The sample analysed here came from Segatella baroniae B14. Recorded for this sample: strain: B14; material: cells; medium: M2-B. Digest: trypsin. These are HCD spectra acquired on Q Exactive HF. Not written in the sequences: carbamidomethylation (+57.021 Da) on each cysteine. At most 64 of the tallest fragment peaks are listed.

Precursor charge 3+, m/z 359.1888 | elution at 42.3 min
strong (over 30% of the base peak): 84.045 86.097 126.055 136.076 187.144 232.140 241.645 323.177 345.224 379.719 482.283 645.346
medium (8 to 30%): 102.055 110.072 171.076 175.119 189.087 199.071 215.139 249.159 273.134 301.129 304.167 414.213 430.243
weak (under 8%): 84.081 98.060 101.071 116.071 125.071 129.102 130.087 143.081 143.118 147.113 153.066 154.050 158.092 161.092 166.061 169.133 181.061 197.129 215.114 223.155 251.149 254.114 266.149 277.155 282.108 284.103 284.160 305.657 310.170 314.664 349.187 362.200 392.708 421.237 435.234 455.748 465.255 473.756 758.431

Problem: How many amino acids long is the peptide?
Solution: Its length is 9 residues.

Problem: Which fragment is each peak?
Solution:
mz,ion
175.119,y1
232.140,y2
345.224,y3
482.283,y4
241.645,y4(2+)
645.346,y5
323.177,y5(2+)
758.431,y6
379.719,y6(2+)
430.243,y7(2+)
473.756,y8(2+)
158.092,y1-NH3
215.114,y2-NH3
465.255,y4-NH3
314.664,y5-NH3(2+)
421.237,y7-H2O(2+)
199.071,b2-H2O
102.055,a1
189.087,a2
187.144,internal-TL-CO
197.129,internal-TL-H2O
215.139,internal-TL
223.155,internal-HI-CO
249.159,internal-LY-CO
251.149,internal-HI
273.134,internal-YH-CO
277.155,internal-LY
301.129,internal-YH
414.213,internal-LYH
84.045,immonium E-H2O
86.097,immonium L/I
110.072,immonium H
136.076,immonium Y

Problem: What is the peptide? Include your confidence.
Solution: ESTLYHIGR
Certainty: 0.99

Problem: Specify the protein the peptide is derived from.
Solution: DNA-binding response regulator RprY (rprY, D8DYP0), residues 130 to 138.

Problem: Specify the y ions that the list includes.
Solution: y1, y2, y3, y4, y5, y6, y7 and y8.